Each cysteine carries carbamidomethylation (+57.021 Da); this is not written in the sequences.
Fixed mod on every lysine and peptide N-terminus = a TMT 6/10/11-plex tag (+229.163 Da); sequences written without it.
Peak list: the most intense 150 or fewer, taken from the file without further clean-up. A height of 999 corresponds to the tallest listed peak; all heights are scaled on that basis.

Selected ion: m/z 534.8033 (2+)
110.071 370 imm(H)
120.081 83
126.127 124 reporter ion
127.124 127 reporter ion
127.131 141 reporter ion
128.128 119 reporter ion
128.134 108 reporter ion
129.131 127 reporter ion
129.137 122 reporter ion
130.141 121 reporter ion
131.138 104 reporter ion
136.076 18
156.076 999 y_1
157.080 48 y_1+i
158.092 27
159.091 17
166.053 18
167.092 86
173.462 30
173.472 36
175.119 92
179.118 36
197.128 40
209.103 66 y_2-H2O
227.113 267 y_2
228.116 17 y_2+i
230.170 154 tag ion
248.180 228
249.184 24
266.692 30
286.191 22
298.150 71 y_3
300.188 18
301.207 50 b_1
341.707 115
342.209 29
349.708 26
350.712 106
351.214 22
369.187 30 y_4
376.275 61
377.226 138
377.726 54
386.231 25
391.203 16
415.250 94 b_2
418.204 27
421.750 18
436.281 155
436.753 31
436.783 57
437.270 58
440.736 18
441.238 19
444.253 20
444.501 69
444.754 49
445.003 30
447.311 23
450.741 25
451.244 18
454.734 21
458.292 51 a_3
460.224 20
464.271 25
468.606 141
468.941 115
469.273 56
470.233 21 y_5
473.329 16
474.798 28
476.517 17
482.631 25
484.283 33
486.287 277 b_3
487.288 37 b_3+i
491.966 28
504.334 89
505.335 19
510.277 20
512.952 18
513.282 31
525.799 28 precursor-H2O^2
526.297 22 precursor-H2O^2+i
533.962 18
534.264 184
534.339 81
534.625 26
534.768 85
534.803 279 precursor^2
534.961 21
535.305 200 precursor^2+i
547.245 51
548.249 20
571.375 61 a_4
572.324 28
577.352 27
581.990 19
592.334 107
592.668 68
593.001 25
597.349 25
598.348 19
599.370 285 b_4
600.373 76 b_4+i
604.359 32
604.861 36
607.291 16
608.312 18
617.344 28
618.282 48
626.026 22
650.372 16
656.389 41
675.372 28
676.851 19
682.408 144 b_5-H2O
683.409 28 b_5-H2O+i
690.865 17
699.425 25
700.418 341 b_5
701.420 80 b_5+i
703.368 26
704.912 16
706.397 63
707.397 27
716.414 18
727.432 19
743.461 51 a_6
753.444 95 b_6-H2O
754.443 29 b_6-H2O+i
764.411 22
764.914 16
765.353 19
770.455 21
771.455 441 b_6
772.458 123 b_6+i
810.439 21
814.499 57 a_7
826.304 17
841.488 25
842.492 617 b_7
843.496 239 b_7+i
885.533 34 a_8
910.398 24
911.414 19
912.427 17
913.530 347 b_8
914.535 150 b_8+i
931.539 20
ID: ANAITAAAH
Confidence: confident
Precursor error: -0.6 ppm; Bond coverage: 8 of 8; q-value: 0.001; Neutral mass: 1067.592 Da

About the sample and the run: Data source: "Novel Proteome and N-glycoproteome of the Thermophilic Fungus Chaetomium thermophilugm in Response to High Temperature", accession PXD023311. The analysed material came from Thermochaetoides thermophila. Sample details: strain: CGMCC 3.17990; material: mycelium; medium: CCM medium; time: 3 days growth; temperature: 30, 50 and 55 °C mixed in one TMT set; fraction: 2. Digested with trypsin. Acquisition details: instrument Q Exactive Plus, fragmentation HCD.